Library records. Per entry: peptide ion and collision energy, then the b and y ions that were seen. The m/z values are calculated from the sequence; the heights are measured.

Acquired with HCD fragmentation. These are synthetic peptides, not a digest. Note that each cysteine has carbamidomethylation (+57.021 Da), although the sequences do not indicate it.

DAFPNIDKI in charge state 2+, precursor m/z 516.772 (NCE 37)
132.102 230 y1+
187.071 629 b2+
260.197 390 y2+
334.140 50 b3+
350.205 430 y6++
375.224 320 y3+
423.740 30 y7++
488.308 160 y4+
602.351 290 y5+
699.404 999 y6+
846.472 80 y7+

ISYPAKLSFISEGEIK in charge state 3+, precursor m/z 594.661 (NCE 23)
147.113 10 y1+
201.123 200 b2+
260.197 40 y2+
331.671 30 y6++
364.187 30 b3+
388.213 50 y7++
446.261 50 y4+
461.748 20 y8++
504.282 40 b9++
560.824 30 b10++
575.304 50 y5+
604.340 10 b11++
625.853 20 y11++
660.372 20 b6+
661.372 40 y12++
662.336 310 y6+
709.898 999 y13++
775.420 100 y7+
791.430 769 y14++
834.946 639 y15++
860.488 40 b8+
922.488 30 y8+
1007.556 110 b9+
1009.520 30 y9+
1122.604 20 y10+

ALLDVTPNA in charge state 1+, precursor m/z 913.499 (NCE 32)
185.128 260 b2+
204.098 150 y2+
298.213 100 b3+
301.151 999 y3+
402.198 380 y4+
413.239 350 b4+
512.308 110 b5+
613.356 140 b6+

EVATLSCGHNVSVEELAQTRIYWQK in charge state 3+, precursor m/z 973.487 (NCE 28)
147.113 375 y1+
229.118 500 b2+
275.171 250 y2+
401.203 375 b4+
461.251 375 y3+
624.314 250 y4+
653.867 250 y10++
994.547 250 y7+
1051.045 250 y17++
1079.556 375 y18++
1159.571 250 y19++
1193.643 250 y9+
1203.087 999 y20++
1229.605 250 b22++
1255.574 250 b12+
1259.629 375 y21++
1310.153 250 y22++
1322.645 250 b23++